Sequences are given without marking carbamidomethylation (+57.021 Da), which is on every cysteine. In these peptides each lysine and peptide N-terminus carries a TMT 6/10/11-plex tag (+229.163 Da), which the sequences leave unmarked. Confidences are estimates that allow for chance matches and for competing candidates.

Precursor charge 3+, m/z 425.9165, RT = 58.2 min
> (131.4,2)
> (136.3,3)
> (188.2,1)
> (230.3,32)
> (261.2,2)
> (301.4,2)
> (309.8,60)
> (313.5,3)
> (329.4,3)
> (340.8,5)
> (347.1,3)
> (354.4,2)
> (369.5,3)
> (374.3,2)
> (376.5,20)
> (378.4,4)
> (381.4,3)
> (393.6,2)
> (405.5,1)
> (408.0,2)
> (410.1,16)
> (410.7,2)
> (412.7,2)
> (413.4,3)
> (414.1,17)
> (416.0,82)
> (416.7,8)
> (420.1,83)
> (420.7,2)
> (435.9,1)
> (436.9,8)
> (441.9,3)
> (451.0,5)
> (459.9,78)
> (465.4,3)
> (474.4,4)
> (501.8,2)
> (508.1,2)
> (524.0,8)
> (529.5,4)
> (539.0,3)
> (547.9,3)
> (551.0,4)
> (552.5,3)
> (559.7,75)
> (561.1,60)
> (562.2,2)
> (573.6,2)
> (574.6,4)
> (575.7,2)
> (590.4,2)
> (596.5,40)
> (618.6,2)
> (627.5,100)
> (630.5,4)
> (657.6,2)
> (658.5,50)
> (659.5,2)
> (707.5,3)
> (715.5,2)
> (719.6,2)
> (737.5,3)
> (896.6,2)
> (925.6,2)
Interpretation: VEAQENK 0.45
Ions assigned: 374.3 y4++ | 376.5 y1+ | 410.1 y5++ | 420.1 prec-H2O+++ | 451.0 b6++ | 474.4 y6++

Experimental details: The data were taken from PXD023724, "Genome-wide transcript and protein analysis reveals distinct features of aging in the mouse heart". The analysed material came from Mus musculus. Sample details: strain: Diversity Outbred; material: heart; mixed in run: 10 mice of ages 6, 12 and 18 months, both sexes. Protease used: trypsin. Instrument: Orbitrap Fusion; fragmentation: CID. Fragment masses are of low resolution, good to about 0.5 m/z.